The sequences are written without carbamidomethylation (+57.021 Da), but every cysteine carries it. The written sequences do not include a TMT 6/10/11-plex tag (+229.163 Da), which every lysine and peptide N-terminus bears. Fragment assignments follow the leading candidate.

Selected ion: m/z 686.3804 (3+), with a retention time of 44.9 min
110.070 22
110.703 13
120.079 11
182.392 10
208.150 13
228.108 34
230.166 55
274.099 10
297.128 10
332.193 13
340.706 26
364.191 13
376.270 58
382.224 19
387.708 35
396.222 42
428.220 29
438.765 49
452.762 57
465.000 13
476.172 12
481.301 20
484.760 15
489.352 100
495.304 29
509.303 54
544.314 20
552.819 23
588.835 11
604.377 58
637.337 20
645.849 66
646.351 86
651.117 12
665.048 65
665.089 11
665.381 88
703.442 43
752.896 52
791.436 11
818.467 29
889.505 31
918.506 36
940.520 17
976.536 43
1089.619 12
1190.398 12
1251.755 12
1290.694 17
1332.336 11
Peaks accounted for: y(1) = 376.27; y(2) = 489.35; y(3) = 604.38; y(4) = 703.44; y(5) = 818.47; y(6) = 889.51; y(7) = 976.54; y(8) = 1089.62; b(4)²⁺ = 364.19; b(5)²⁺ = 428.22; b(6)²⁺ = 484.76; b(5)-CH4SO = 791.44; b(10)-CH4SO = 1290.69; precursor-CH4SO³⁺ = 665.05; int. SAD = 274.10; immonium H = 110.07; tag ion = 230.17; precursor-CH4SO³⁺ iso1 = 665.38
ID: M(+15.99)RGHQLLSADVDIK 99%
Modified residues: oxidation on M1
Formula: C83[13C]8H155N23[15N]2O26S
Calculated mass: 2056.1505 Da
Cleavages seen: 10 of 13
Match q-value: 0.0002
Species: Mus musculus
Measured neutral mass: 2056.119 Da

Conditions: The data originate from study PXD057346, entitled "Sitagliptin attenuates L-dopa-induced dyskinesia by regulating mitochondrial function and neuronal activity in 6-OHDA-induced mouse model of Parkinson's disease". The sample analysed here came from Mus musculus. The sample: run type: fraction series; material: striatum; mixed conditions: vehicle + L-dopa and sitagliptin + L-dopa; fraction: fraction 07. Protein cleavage by trypsin. Instrument: Orbitrap Exploris 240; fragmentation: HCD.